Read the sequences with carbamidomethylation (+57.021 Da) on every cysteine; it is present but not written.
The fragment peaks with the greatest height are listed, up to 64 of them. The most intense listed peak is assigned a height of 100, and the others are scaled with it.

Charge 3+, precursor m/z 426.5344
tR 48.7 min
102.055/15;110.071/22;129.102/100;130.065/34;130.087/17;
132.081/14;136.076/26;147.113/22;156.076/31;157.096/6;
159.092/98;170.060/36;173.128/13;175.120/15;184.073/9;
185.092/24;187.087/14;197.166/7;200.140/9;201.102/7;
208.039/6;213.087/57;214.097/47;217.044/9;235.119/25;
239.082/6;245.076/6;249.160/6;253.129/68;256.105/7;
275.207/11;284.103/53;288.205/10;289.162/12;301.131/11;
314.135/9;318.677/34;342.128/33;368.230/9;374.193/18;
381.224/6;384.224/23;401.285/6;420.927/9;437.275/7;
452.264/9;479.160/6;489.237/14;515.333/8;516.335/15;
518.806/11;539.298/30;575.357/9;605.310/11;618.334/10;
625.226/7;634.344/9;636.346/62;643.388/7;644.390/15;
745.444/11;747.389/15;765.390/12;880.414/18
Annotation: 156.076: y1 +H | 253.129: y2 +P | 381.224: y3 +K | 452.264: y4 +A | 539.298: y5 +S | 636.346: y6 +P | 318.677: y6^2 | 765.390: y7 +E | 880.414: y8 +D | 489.237: y9^2 +P | 301.131: b2 +WN | 235.119: y2-H2O | 618.334: y6-H2O | 374.193: y7-H2O^2 | 284.103: b2-NH3 | 625.226: b5-NH3 | 157.096: internal PS-CO | 185.092: internal PS | 200.140: internal AK | 213.087: internal PD | 245.076: internal DE | 314.135: internal EPS | 342.128: internal PDE | 384.224: internal PSAK | 102.055: imm. E | 110.071: imm. H | 159.092: imm. W
Likeliest peptide: WNPDEPSAKPH
ID confidence: firm
Competing matches: nothing close
Modifications: none
Precursor error: -1.8 ppm
Intensity explained: 55%
Backbone bonds with an ion: 9 of 10
Protein: Succinate dehydrogenase [ubiquinone] iron-sulfur subunit, mitochondrial (SDH2, P21801)
Location: 41-51
Organism: Saccharomyces cerevisiae
Neutral mass: 1276.581 Da

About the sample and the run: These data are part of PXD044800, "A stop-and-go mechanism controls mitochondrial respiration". The biological material was derived from Saccharomyces cerevisiae. Peptides were produced with trypsin as the protease. Instrument = Orbitrap Exploris 480.